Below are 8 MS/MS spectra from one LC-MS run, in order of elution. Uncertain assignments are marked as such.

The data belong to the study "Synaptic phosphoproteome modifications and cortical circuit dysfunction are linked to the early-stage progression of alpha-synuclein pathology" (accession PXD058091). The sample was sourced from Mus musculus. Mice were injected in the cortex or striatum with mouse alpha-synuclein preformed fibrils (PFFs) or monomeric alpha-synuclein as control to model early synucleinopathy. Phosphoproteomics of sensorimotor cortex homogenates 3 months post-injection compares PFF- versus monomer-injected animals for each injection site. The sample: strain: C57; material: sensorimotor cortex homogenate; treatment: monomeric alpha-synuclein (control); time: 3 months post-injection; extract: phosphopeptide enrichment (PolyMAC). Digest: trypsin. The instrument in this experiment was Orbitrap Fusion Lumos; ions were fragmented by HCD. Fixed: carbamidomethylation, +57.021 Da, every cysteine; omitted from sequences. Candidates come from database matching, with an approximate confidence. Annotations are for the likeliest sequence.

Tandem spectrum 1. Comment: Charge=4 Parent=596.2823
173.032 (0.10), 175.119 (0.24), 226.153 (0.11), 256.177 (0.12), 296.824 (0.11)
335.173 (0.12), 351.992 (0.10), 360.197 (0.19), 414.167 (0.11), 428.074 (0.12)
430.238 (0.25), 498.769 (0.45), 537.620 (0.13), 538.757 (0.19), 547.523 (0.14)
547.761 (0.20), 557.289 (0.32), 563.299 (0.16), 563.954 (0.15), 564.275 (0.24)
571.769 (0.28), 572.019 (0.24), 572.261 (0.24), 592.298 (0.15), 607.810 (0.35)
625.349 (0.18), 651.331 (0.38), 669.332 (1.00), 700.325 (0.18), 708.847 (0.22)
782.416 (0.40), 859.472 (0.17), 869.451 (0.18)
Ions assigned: y1 175.119 | y3 360.197 | y5 625.349 | y7 859.472 | y7++ 430.238 | y12++ 700.325 | b2 256.177 | b6 669.332 | b6++ 335.173 | b7 782.416 | b8 869.451 | y10-H3PO4++ 557.289 | y11-H3PO4++ 607.810 | b6-H2O 651.331
Match: VRPNSDLSNSTGQS(+79.97)PHHKGQR
Assignment confidence: probable, 95%
Alternatives: none close
Modified residues: phosphorylation on S14
Calculated monoisotopic mass: 2381.0986 Da
Precursor neutral mass: 2381.100 Da

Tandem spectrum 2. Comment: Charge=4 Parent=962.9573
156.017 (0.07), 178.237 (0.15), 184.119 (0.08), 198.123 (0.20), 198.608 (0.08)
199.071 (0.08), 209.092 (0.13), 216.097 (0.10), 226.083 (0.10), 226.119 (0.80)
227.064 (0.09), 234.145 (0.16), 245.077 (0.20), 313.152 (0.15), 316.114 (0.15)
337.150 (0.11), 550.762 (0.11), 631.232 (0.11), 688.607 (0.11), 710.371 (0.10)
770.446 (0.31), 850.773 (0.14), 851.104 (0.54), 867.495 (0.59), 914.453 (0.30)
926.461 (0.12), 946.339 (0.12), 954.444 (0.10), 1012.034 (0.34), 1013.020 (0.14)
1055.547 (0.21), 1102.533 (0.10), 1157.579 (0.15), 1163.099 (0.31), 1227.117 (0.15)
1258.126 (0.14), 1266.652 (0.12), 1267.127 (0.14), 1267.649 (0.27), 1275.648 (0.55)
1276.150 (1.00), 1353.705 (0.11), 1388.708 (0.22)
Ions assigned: y2 234.145 | y7 770.446 | y8 867.495 | y13 1353.705 | y19++ 1012.034 | y20++ 1055.547 | y22++ 1163.099 | y23++ 1227.117 | y24++ 1275.648 | y24+++ 850.773 | b7 631.232 | b10 946.339 | y24-H2O++ 1266.652 | y24-NH3++ 1267.127 | int(PQS) 313.152 | int(DEA) 316.114 | y24++ M+1 1276.150
Match: DGGGENTDEAQPQPQSQSPSSNKRPSNSTPPPTQLSK
Assignment confidence: probable, 90%
Alternatives: none close
Modified residues: none
Calculated monoisotopic mass: 3847.7845 Da
Precursor neutral mass: 3847.800 Da

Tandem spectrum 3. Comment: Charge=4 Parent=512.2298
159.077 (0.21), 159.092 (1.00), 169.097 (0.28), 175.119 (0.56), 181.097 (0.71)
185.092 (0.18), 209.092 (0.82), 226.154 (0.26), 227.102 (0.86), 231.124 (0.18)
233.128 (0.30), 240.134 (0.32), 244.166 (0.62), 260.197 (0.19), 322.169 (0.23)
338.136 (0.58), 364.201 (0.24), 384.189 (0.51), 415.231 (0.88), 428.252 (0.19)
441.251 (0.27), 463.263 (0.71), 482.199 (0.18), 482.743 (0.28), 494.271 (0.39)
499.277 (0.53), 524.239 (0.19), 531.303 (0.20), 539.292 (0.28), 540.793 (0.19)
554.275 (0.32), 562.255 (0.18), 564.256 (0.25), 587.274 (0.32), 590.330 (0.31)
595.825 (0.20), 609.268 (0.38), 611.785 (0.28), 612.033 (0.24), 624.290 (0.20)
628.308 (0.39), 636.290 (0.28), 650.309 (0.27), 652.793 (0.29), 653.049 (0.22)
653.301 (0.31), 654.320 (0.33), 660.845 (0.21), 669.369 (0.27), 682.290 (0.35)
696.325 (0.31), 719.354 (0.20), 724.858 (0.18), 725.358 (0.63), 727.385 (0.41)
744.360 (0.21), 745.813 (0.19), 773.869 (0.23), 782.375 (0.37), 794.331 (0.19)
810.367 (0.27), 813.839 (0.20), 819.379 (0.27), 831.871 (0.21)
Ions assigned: y1 175.119 | y12++ 773.869 | b2 159.077 | y9-H3PO4++ 531.303 | y10-H3PO4++ 595.825 | y10-NH3++ 636.290 | y12-H3PO4++ 724.858 | y13-H3PO4++ 782.375
Match: TGEPDEEEGT(+79.97)FRSSIRR
Assignment confidence: unlikely, 30%
Alternatives: TGEPDEEEGTFRS(+79.97)SIRR, unlikely, 30%; TGEPDEEEGTFRSS(+79.97)IRR, unlikely, 30%
Localization is not certain.
Precursor neutral mass: 2044.890 Da

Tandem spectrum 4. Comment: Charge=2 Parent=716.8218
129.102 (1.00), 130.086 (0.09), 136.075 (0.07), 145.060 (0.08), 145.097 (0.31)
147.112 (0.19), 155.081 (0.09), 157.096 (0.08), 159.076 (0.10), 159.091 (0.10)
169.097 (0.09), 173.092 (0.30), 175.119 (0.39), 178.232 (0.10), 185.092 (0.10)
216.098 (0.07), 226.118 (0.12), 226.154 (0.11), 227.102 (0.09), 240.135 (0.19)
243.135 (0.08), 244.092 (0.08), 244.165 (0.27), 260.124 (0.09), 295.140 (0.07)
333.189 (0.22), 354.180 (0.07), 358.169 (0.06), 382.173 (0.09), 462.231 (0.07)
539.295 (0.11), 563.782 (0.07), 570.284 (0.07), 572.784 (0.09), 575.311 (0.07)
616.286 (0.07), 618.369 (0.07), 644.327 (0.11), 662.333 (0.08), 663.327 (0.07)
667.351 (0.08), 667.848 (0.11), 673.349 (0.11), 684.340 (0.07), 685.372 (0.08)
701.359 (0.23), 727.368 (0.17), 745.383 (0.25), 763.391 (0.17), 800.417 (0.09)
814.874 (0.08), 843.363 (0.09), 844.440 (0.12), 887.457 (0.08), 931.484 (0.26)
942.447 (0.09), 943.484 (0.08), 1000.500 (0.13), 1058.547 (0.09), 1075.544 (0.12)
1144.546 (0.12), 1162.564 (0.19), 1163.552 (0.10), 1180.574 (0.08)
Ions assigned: y1 175.119 | y3 333.189 | y4 462.231 | y5 575.311 | y7 843.363 | b2 173.092 | b3 260.124 | y7-H3PO4 745.383 | y9-H3PO4 931.484 | y11-H3PO4 1075.544 | y12-H3PO4 1162.564 | b2-H2O 155.081 | a2 145.097 | int(ASG) 216.098
Match: TASGSSVTS(+79.97)LEGTR
Assignment confidence: likely, 80%
Alternatives: TASGSSVT(+79.97)SLEGTR, unlikely, 15%
Localization is not certain.
Precursor neutral mass: 1431.629 Da

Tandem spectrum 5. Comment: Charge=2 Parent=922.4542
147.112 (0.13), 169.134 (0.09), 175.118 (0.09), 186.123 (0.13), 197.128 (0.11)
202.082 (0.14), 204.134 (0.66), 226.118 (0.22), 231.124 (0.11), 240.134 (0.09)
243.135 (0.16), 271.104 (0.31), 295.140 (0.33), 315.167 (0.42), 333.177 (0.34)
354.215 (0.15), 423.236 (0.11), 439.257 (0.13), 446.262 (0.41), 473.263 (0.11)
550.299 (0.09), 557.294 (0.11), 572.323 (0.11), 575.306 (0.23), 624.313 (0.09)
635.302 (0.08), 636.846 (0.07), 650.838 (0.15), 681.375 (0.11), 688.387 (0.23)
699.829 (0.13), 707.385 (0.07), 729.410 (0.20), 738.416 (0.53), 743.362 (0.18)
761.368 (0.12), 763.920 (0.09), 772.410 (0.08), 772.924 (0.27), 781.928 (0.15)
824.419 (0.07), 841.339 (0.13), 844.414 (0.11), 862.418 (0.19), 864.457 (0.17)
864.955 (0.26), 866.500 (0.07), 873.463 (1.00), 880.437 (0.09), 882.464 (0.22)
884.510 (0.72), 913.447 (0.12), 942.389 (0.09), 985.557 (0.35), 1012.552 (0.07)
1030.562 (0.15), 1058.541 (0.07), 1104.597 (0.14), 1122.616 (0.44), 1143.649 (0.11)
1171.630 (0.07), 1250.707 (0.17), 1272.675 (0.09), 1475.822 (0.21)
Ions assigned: y1 147.112 | y2 204.134 | y3 333.177 | y4 446.262 | y5 575.306 | y6 688.387 | y8 884.510 | y9 985.557 | y10 1122.616 | y11 1250.707 | y13 1475.822 | y13++ 738.416 | b2 202.082 | b11++ 635.302 | b12++ 699.829 | y2-H2O 186.123 | y3-H2O 315.167 | y5-H2O 557.294 | y8-H2O 866.500 | y10-H2O 1104.597 | y12-NH3++ 681.375 | y13-H2O++ 729.410 | y14-H3PO4++ 772.924 | b3-H3PO4 271.104 | b6-H3PO4 624.313 | b7-H3PO4 761.368 | b7-H2O 841.339 | b8-H3PO4 862.418 | b8-H2O 942.389 | b10-H3PO4 1058.541 | b11-H3PO4 1171.630 | b12-H3PO4++ 650.838 | b13-H3PO4++ 707.385 | precursor-H3PO4++ 873.463 | precursor-H2O++ 913.447 | int(PV-CO) 169.134 | int(PV) 197.128 | int(PQ) 226.118 | int(LE) 243.135 | int(PQK) 354.215 | int(PVLE) 439.257
Match: SNS(+79.97)PQKHTPVLELEGK
Assignment confidence: confident, 99%
Alternatives: none close
Modified residues: phosphorylation on S3
Calculated monoisotopic mass: 1842.8877 Da
Precursor neutral mass: 1842.894 Da

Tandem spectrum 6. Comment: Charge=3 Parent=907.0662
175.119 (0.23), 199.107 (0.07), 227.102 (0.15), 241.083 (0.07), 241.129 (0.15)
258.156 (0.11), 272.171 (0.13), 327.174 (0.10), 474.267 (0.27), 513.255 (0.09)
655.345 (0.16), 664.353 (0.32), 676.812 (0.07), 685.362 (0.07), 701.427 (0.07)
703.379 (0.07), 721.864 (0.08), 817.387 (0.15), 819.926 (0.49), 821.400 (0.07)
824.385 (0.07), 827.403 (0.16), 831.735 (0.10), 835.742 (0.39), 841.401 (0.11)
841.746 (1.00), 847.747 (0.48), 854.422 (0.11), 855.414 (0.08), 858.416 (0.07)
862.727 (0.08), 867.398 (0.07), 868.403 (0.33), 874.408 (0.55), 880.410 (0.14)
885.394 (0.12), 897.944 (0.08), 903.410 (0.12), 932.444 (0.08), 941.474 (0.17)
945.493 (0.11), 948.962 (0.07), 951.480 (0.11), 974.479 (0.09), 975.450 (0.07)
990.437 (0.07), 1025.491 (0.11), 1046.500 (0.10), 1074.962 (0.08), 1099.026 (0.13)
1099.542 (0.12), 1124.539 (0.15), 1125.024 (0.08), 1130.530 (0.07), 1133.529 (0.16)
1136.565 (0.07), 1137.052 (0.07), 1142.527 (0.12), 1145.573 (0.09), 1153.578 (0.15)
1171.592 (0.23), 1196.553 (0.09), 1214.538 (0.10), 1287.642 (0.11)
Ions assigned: y1 175.119 | y4 474.267 | y7 703.379 | y9 945.493 | y11 1171.592 | y12++ 664.353 | y13++ 721.864 | y15++ 819.926 | b2 258.156 | y7-H2O 685.362 | y11-H2O 1153.578 | y12-H2O++ 655.345 | y17-H3PO4++ 897.944 | y18-H3PO4++ 941.474 | y20-H3PO4++ 1099.026 | b2-NH3 241.129 | b3-H3PO4 327.174 | b4-H3PO4 513.255 | precursor-H3PO4+++ 874.408
Match: TRS(+79.97)WESSS(+79.97)PVDRPELEAASPTTR
Assignment confidence: probable, 90%
Alternatives: none close
Modified residues: phosphorylation on S3 and phosphorylation on S8
Calculated monoisotopic mass: 2718.1688 Da
Precursor neutral mass: 2718.177 Da

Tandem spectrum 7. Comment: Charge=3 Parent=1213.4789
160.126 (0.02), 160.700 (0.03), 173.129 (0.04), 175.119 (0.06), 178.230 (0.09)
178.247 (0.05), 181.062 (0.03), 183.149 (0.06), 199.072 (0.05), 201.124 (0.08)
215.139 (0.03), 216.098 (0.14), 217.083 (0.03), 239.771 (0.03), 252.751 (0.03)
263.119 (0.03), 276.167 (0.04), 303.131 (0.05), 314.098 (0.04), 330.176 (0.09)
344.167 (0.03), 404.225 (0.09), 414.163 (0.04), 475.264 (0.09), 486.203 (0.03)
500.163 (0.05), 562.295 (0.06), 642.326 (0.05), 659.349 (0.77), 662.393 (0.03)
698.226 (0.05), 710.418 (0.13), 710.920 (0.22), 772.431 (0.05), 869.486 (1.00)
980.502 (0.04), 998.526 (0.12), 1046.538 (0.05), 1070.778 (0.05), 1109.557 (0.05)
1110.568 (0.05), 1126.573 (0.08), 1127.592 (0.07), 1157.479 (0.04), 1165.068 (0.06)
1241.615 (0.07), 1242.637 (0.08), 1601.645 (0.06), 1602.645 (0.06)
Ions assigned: y1 175.119 | y2 276.167 | y4 404.225 | y5 475.264 | y6 562.295 | y7 659.349 | y7++ 330.176 | y8 772.431 | y9 869.486 | y10 998.526 | y12 1241.615 | b2 216.098 | b3 303.131 | y7-NH3 642.326 | y11-NH3 1109.557 | b2-NH3 199.072 | b4-H2O 414.163 | b14-H3PO4 1601.645 | int(SE) 217.083 | y11-NH3 M+1 1110.568 | b14-H3PO4 M+1 1602.645
Match: SQSELDDQHDYDS(+79.97)VAS(+79.97)DEDTDQEPLPSAGATR
Assignment confidence: possible, 50%
Alternatives: SQSELDDQHDYDS(+79.97)VASDEDT(+79.97)DQEPLPSAGATR, unlikely, 10%; SQS(+79.97)ELDDQHDYDSVAS(+79.97)DEDTDQEPLPSAGATR, unlikely, 5%; SQSELDDQHDY(+79.97)DSVAS(+79.97)DEDTDQEPLPSAGATR, unlikely, 5%; something else, unlikely, 30%
Localization is not certain.
Precursor neutral mass: 3637.415 Da

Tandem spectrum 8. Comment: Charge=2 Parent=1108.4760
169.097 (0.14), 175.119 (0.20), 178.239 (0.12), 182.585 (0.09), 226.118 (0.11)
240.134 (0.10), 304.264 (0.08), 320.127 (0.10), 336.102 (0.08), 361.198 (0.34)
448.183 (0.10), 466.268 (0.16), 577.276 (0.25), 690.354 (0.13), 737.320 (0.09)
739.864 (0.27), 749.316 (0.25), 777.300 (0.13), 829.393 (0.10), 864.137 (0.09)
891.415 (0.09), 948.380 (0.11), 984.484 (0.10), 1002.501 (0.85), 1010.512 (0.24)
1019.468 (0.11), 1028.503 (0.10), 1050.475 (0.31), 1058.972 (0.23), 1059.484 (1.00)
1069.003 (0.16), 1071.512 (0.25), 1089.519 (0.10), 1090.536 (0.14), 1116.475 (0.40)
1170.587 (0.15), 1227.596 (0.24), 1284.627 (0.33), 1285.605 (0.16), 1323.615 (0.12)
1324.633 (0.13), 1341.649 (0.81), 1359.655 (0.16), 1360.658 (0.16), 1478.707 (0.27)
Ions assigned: y1 175.119 | y2 361.198 | y4 577.276 | y5 690.354 | y8 1002.501 | b10 948.380 | y8-H2O 984.484 | y9-H3PO4 1071.512 | y10-H3PO4 1170.587 | y12-H3PO4 1284.627 | y13-H3PO4 1341.649 | y14-H3PO4 1478.707 | y14-H3PO4++ 739.864 | b3-H2O 320.127 | b12-H3PO4 1116.475 | precursor-H3PO4++ 1059.484 | int(PQ) 226.118
Match: SSYSSQHGGGVS(+79.97)PQSLSEWR
Assignment confidence: confident, 99%
Alternatives: none close
Modified residues: phosphorylation on S12
Calculated monoisotopic mass: 2214.9331 Da
Precursor neutral mass: 2214.937 Da